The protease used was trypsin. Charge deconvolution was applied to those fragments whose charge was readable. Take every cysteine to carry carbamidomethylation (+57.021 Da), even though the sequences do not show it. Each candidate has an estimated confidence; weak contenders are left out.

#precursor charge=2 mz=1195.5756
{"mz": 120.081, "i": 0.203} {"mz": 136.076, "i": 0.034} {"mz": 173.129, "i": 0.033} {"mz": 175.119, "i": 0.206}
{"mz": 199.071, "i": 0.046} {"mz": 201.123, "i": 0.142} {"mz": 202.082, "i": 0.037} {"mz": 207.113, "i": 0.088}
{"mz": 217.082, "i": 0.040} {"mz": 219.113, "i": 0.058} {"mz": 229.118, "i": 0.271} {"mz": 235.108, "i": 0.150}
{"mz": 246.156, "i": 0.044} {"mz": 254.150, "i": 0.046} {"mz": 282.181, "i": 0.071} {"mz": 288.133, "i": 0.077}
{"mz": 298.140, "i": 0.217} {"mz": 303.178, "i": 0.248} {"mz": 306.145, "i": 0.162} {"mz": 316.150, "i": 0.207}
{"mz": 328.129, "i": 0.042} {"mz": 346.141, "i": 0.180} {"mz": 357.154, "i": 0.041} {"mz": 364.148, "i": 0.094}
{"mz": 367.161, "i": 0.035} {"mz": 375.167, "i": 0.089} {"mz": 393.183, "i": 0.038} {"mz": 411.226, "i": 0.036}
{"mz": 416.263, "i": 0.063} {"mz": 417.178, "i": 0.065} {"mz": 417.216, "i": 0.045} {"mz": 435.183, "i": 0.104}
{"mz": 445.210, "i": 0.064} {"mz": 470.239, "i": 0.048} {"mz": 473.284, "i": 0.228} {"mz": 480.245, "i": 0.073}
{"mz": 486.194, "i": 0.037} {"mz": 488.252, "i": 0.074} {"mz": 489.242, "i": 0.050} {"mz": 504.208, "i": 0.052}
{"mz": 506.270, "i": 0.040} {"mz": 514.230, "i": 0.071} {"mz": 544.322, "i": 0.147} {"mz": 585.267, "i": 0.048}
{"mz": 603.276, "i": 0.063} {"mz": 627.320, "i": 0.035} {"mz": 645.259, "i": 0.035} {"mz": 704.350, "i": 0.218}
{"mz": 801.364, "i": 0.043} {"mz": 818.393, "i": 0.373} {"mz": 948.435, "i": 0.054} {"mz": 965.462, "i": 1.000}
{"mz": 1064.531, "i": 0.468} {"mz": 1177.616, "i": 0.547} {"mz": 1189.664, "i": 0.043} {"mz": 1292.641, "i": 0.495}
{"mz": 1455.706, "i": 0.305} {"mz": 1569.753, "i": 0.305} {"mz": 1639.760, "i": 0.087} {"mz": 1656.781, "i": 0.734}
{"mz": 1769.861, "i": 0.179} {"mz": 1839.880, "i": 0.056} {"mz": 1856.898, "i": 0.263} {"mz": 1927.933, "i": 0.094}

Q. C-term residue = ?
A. It is arginine (R).

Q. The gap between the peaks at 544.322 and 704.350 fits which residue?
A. Here the gap is 160.028, a match for cysteine (C) with carbamidomethylation with its residue mass of 160.031.

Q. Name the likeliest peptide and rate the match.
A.
#1 VESFASLSNYDLVFNCAGLGAR 0.99

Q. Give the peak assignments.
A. 965.462 -> y9 | 1656.781 -> y15 | 1177.616 -> y11 | 1292.641 -> y12 | 1064.531 -> y10 | 818.393 -> y8 | 1455.706 -> y13 | 1569.753 -> y14 | 229.118 -> b2 | 1856.898 -> y17 | 303.178 -> y3 | 473.284 -> y5 | 704.350 -> y7 | 298.140 -> b3-H2O | 316.150 -> b3 | 175.119 -> y1 | 120.081 -> imm(F) | 346.141 -> ESF-H2O internal | 1769.861 -> y16 | 306.145 -> SFA internal | 235.108 -> SF internal | 544.322 -> y6 | 201.123 -> a2 | 364.148 -> ESF internal | 1927.933 -> y18 | 207.113 -> SF-CO internal | 1639.760 -> y15-NH3 | 288.133 -> SFA-H2O internal | 445.210 -> b4-H2O | 416.263 -> y4 | 603.276 -> b6-H2O | 219.113 -> FA internal | 1839.880 -> y17-NH3 | 948.435 -> y9-NH3 | 199.071 -> ES-H2O internal | 246.156 -> y2 | 801.364 -> y8-NH3 | 217.082 -> ES internal | 202.082 -> SN internal | 136.076 -> imm(Y)

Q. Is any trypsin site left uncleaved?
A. None were missed.